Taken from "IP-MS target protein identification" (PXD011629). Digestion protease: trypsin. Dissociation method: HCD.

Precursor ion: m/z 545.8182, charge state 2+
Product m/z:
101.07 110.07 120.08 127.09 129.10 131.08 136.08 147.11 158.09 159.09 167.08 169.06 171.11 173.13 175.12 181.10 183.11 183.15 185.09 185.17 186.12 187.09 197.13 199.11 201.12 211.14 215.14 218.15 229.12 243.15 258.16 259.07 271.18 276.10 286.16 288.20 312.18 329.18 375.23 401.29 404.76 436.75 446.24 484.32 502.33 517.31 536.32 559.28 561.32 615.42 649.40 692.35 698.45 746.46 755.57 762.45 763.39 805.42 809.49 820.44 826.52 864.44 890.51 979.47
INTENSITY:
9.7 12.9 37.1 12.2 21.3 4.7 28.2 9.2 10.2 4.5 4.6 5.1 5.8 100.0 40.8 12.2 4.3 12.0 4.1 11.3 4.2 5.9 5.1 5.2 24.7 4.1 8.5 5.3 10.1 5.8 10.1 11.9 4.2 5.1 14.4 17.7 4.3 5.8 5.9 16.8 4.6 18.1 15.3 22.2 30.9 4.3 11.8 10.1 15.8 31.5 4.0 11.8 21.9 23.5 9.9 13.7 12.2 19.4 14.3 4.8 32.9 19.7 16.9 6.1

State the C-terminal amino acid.
The residue is arginine (R).

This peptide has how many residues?
The peptide has 9 residues.

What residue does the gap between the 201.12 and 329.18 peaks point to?
The two peaks differ by 128.06; this matches glutamine (Q), residue mass 128.06.

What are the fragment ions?
173.13: a2, 175.12: y1, 826.52: y7-64, 615.42: y5, 502.33: y4, 201.12: b2, 484.32: y4-18, 698.45: y6-64, 436.75: y7-18^2, 288.20: y2, 890.51: y7, 401.29: y3, 762.45: y6, 158.09: y1-17, 101.07: imm Q, 329.18: b3, 183.11: b2-18, 271.18: y2-17

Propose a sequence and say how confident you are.
SIQM(+15.99)LTLLR
Reliability: high, 99%

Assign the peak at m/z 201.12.
m/z 201.12 = b2; the first 2 residues (SI), charge 1+.